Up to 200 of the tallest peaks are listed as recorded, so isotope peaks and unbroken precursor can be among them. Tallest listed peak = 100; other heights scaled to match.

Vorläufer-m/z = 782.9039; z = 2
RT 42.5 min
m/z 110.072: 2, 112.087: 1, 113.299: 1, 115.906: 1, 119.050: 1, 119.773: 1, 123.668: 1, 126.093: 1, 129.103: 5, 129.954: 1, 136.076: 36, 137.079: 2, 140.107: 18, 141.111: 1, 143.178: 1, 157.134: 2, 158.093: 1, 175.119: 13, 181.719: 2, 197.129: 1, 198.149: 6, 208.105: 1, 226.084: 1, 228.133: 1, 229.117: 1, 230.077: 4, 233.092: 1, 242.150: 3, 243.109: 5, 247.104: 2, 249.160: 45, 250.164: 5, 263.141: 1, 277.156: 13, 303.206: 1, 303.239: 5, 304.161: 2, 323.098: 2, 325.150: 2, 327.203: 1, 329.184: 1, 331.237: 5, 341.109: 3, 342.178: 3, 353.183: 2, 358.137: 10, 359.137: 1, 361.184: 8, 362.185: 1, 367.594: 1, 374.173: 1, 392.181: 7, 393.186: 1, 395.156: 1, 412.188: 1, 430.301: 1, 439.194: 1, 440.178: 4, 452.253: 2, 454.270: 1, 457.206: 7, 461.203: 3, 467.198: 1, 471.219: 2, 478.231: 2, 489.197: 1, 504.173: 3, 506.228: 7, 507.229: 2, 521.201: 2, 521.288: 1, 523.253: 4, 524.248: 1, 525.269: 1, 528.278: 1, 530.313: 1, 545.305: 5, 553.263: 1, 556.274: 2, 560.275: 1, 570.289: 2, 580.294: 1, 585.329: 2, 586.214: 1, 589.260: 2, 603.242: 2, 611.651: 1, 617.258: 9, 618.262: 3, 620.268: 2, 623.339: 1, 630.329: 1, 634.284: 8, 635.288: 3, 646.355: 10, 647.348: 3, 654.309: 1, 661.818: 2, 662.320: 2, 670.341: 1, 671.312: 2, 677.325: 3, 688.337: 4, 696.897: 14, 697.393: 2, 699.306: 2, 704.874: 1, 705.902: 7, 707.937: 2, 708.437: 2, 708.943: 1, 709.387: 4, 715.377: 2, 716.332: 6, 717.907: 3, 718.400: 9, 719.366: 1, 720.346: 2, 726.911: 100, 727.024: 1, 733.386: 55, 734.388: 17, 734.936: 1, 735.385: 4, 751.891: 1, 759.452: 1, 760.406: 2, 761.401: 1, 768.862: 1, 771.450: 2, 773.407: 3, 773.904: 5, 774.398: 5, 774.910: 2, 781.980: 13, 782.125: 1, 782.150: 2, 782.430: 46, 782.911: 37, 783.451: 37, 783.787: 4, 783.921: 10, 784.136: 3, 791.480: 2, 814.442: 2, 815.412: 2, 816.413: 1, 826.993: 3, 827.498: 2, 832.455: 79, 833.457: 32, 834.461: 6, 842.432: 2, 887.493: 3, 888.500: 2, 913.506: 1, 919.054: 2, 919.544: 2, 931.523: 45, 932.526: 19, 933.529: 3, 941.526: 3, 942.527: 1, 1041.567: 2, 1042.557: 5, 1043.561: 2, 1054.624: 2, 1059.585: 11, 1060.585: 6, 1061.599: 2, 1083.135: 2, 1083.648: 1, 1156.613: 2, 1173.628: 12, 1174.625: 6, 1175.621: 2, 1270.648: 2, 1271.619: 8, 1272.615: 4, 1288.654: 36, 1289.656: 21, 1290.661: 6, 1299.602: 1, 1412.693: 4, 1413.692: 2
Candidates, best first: {"YIDNQVVSTK[Propionyl]GER": "90%"}
Molecular formula: C67H109N19O24; Precursor mass error: +2.5 ppm; Share of listed intensity explained: 55%; Backbone bonds with an ion: 11 of 12; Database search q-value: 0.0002; Taxon: Homo sapiens; Precursor neutral mass: 1563.793 Da
Interpreted peaks:
175.119,y1
304.161,y2
361.184,y3
545.305,y4
646.355,y5
733.386,y6
832.455,y7
931.523,y8
1059.585,y9
1173.628,y10
1288.654,y11
277.156,b2
392.181,b3
506.228,b4
634.284,b5
158.093,y1-NH3
528.278,y4-NH3
715.377,y6-H2O
814.442,y7-H2O
913.506,y8-H2O
1041.567,y9-H2O
1042.557,y9-NH3
521.288,y9-H2O^2
1270.648,y11-H2O
1271.619,y11-NH3
374.173,b3-H2O
489.197,b4-NH3
617.258,b5-NH3
716.332,b6-NH3
249.160,a2
478.231,a4
773.904,prec-H2O^2
228.133,int QV
230.077,int DN
242.150,int K[Propionyl]G
243.109,int NQ
327.203,int QVV
342.178,int NQV
358.137,int DNQ
457.206,int DNQV
471.219,int IDNQ
112.087,imm R-NH3
136.076,imm Y
137.079,imm Y isotope
250.164,a2 isotope
359.137,int DNQ isotope
362.185,y3 isotope
393.186,b3 isotope
507.229,b4 isotope
618.262,b5-NH3 isotope
635.288,b5 isotope
734.388,y6 isotope
735.385,y6 2nd isotope
833.457,y7 isotope
834.461,y7 2nd isotope
932.526,y8 isotope
933.529,y8 2nd isotope
1043.561,y9-NH3 isotope
1060.585,y9 isotope
1174.625,y10 isotope
1175.621,y10 2nd isotope
1272.615,y11-NH3 isotope
1289.656,y11 isotope
1290.661,y11 2nd isotope

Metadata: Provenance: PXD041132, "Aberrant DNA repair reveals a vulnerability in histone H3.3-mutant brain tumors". The sample was obtained from Homo sapiens. Sample details: strain: U2OS; material: cells (histone gel bands from total extract). Protease used: trypsin. Acquired on Q Exactive HF with HCD.